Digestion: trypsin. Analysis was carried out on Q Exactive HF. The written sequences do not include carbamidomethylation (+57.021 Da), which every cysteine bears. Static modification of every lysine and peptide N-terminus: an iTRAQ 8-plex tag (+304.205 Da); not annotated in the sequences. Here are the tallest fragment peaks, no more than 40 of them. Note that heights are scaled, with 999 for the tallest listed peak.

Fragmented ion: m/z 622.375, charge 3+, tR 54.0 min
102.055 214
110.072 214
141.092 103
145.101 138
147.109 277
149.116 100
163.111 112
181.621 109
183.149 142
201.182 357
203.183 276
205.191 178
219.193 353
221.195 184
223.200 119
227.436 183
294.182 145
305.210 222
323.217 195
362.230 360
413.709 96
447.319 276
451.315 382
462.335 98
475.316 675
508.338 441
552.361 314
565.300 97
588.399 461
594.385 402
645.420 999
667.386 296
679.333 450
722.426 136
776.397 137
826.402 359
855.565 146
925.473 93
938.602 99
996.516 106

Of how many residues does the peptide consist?
A total of 12 residues.

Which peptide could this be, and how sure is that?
{"GLLGPLTELDTK": "99%"}

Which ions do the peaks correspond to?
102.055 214 imm(E)
110.072 214 none
141.092 103 none
145.101 138 none
147.109 277 none
149.116 100 none
163.111 112 none
181.621 109 none
183.149 142 none
201.182 357 none
203.183 276 none
205.191 178 none
219.193 353 none
221.195 184 none
223.200 119 none
227.436 183 none
294.182 145 none
305.210 222 intact tag
323.217 195 none
362.230 360 b1
413.709 96 none
447.319 276 a2
451.315 382 y1
462.335 98 none
475.316 675 b2
508.338 441 none
552.361 314 y2
565.300 97 none
588.399 461 b3
594.385 402 none
645.420 999 b4
667.386 296 y3
679.333 450 none
722.426 136 none
776.397 137 none
826.402 359 none
855.565 146 b6
925.473 93 none
938.602 99 b7-18
996.516 106 none

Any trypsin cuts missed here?
No missed sites.

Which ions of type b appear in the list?
b1, b2, b3, b4 and b6.

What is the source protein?
Transcriptional adapter 3 (TADA3, A0A8C2R9I7), residues 266 to 277.